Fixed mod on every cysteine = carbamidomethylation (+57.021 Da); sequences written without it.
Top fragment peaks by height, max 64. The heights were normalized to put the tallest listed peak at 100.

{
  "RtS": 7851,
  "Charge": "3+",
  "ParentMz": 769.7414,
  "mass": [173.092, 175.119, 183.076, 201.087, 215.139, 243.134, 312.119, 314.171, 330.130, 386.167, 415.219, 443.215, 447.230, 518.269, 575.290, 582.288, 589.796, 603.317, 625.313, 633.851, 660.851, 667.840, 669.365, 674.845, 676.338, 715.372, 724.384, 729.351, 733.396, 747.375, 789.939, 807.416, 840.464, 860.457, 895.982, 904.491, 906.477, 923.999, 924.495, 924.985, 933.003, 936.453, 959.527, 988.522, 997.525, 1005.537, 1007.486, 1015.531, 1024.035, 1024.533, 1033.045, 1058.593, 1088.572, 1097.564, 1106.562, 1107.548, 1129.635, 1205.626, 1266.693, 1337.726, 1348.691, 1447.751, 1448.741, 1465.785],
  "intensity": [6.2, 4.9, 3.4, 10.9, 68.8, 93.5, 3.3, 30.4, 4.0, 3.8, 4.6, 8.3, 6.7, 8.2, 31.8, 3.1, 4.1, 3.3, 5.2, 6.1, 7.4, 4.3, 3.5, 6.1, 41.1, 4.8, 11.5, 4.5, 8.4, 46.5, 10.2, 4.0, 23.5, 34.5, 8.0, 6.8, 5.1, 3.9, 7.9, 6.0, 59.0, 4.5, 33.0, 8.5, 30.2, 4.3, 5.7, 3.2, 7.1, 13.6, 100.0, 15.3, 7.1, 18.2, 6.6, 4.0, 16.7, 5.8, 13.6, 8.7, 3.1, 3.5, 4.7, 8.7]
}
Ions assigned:
| m/z | ion |
|---|---|
| 175.119 | y1 +R |
| 447.230 | y4 +SAN |
| 518.269 | y5 +A |
| 575.290 | y6 +G |
| 676.338 | y7 +T |
| 747.375 | y8 +A |
| 860.457 | y9 +I |
| 959.527 | y10 +V |
| 1058.593 | y11 +V |
| 1129.635 | y12 +A |
| 1266.693 | y13 +H |
| 633.851 | y13++ |
| 1337.726 | y14 +A |
| 669.365 | y14++ |
| 1465.785 | y15 +Q |
| 733.396 | y15++ |
| 789.939 | y16++ +I |
| 840.464 | y17++ +T |
| 904.491 | y18++ +Q |
| 933.003 | y19++ +G |
| 997.525 | y20++ +E |
| 1033.045 | y21++ +A |
| 1097.564 | y22++ +E |
| 243.134 | b2 +IE |
| 314.171 | b3 +A |
| 443.215 | b4 +E |
| 589.796 | b11++ |
| 625.313 | b12++ +A |
| 1348.691 | b13 +V |
| 674.845 | b13++ |
| 1447.751 | b14 +V |
| 724.384 | b14++ |
| 660.851 | y14-NH3++ |
| 895.982 | y18-NH3++ |
| 923.999 | y19-H2O++ |
| 924.495 | y19-NH3++ |
| 988.522 | y20-H2O++ |
| 1024.035 | y21-H2O++ |
| 1024.533 | y21-NH3++ |
| 715.372 | b14-H2O++ |
| 215.139 | a2 |
| 415.219 | a4 |
| 173.092 | internal-AT |
| 183.076 | internal-EA-H2O |
| 201.087 | internal-EA |
| 312.119 | internal-EAE-H2O |
| 330.130 | internal-EAE |
| 386.167 | internal-AEGQ |
Ranked matches: {"IEAEGQTIQAHAVVIATGASANR": "99%"}
Molecular formula: C97H163N31O34; Calculated monoisotopic mass: 2306.1979 Da; Matched intensity: 92%; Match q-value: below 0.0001; Order taken from the database: S20-N22

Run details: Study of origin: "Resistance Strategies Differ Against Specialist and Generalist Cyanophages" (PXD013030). Conditions of this sample: organism: Synechococcus; treatment: cyanophage infection. Proteolytic enzyme: trypsin. Fragmentation: HCD; instrument: Q Exactive.